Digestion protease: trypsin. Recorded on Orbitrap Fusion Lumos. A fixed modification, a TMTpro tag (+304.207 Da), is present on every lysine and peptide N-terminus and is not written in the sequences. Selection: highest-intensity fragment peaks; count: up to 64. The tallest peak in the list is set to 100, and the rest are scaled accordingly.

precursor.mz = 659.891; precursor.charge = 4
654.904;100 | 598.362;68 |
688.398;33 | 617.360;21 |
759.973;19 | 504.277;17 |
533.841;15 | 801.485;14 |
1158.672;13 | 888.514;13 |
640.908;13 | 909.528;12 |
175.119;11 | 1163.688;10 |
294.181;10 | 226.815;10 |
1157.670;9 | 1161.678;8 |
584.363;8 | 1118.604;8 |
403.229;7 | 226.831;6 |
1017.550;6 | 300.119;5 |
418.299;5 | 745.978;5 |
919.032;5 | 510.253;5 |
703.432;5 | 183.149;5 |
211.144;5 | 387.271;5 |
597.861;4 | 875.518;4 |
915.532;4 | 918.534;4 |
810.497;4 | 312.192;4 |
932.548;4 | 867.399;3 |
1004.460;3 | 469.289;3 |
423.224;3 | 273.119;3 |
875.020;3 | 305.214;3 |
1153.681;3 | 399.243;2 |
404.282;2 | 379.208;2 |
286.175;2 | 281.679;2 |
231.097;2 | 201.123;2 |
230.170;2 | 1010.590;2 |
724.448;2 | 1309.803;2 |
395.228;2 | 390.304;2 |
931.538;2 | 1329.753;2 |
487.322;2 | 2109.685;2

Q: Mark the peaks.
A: 175.119 = y1, 183.149 = int. LP-CO, 201.123 = int. SL, 211.144 = int. LP, 231.097 = int. TE, 273.119 = y2-NH3, 286.175 = int. ALT, 294.181 = int. PLT-H2O, 305.214 = whole tag, 312.192 = int. PLT, 390.304 = a1, 403.229 = y3, 418.299 = b1, 487.322 = b2-H2O, 504.277 = y4, 533.841 = b4²⁺, 598.362 = b5²⁺, 617.360 = y5, 654.904 = b6²⁺, 688.398 = y6, 703.432 = b7²⁺, 759.973 = b8²⁺, 801.485 = y7, 810.497 = b9²⁺, 875.020 = b10²⁺, 875.518 = b10²⁺ isotope, 888.514 = y8, 909.528 = b11-H2O²⁺, 918.534 = b11²⁺, 919.032 = b11²⁺ isotope, 1010.590 = b13²⁺, 1017.550 = y9, 1118.604 = y10

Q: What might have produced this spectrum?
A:
- LSEKELPLTESLALTIDR - 99%

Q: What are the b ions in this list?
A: b1, b4, b5, b6, b7, b8, b9, b10, b11 and b13.

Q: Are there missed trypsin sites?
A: The number of missed sites is 1: after K4.

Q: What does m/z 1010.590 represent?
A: The ion at m/z 1010.590 is b13²⁺, corresponding to the first 13 residues (LSEKELPLTESLA), charge 2+.